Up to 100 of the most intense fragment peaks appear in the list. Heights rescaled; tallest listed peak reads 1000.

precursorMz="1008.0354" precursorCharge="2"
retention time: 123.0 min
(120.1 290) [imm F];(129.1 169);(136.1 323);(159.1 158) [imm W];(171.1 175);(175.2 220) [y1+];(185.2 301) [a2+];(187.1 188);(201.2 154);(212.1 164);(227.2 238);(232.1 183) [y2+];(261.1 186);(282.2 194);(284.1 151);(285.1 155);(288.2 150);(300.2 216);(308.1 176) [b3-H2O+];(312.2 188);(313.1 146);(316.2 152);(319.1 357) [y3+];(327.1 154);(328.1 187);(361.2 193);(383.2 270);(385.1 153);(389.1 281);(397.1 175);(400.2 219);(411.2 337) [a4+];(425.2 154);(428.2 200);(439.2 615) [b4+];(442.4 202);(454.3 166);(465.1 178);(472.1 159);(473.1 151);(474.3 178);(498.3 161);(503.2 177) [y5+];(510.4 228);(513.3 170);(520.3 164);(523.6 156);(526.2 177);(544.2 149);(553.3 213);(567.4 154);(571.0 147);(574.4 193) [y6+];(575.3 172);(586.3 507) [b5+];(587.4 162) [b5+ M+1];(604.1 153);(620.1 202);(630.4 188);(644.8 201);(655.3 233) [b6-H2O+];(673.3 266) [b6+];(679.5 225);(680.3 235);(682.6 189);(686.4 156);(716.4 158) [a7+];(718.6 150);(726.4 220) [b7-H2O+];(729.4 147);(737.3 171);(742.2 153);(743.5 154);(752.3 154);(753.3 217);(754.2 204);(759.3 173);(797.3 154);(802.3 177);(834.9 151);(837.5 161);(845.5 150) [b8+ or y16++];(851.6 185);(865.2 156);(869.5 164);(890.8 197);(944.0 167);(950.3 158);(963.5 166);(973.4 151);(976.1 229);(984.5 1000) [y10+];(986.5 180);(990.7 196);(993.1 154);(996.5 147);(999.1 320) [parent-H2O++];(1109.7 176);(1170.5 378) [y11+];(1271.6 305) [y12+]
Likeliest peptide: [Gln->pyro-Glu]-QTLLFSATWPEAIAAISGR
Assignment confidence: 0.99
Other possibilities: none
Measured neutral mass: 2014.056 Da
Order not shown by the fragments: Q1-L4, P10-I13, A15-I16

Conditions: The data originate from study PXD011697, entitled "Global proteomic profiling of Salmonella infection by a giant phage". Sample origin: Salmonella phage SPN3US. Recorded for this sample: material: cells; medium: M9CA medium with glucose. Protein digestion was performed with trypsin. Acquired on Orbitrap Fusion Lumos. The fragment scans are low resolution (about ±0.5 m/z).